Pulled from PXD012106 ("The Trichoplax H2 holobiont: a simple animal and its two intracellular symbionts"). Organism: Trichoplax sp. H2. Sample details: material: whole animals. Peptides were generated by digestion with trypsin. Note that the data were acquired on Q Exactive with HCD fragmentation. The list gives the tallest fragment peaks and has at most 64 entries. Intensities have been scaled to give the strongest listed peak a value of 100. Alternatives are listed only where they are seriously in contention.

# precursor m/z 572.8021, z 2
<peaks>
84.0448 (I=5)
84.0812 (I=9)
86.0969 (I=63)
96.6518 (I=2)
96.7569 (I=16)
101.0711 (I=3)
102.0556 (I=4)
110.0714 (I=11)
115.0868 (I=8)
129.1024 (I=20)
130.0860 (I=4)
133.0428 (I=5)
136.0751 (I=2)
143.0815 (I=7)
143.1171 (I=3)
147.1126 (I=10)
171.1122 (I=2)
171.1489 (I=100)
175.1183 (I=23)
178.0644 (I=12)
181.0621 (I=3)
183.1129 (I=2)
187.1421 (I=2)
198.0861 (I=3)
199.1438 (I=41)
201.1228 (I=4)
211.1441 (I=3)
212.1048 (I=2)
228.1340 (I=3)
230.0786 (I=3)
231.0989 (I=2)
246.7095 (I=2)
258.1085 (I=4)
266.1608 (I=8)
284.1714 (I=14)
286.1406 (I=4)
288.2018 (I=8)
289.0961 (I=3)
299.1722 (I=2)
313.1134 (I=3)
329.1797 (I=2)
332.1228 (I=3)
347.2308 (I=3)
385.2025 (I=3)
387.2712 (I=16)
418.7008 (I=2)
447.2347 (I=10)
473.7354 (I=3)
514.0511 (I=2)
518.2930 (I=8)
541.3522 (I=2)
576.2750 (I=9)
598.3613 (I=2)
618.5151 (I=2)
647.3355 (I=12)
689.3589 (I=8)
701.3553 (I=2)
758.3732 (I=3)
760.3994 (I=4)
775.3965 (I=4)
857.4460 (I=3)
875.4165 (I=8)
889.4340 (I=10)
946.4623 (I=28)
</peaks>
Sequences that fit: {"VVADALEYHK": "99%"}
Chemical formula: C52H81N13O16
Error: -2.4 ppm
Bonds covered: 8 of 9
Protein match: Uncharacterized protein (TRIADDRAFT_60231, B3S7N2)
Protein positions: 78-87
Observed mass: 1143.590 Da
Peak labels:
  171.15 a2
  86.10 imm. L/I
  199.14 b2
  946.46 y8
  129.10 y1-H2O
  284.17 y2
  110.07 imm. H
  447.23 y3
  147.11 y1
  84.08 imm. K-NH3
  576.28 y4
  875.42 y7
  266.16 y2-H2O
  689.36 y5
  84.04 imm. E-H2O
  760.40 y6
  130.09 y1-NH3
  258.11 int. ADA
  286.14 int. VAD
  102.06 imm. E
  143.12 int. VA-CO
  473.74 y8^2
  385.20 b4
  171.11 int. VA
  136.08 imm. Y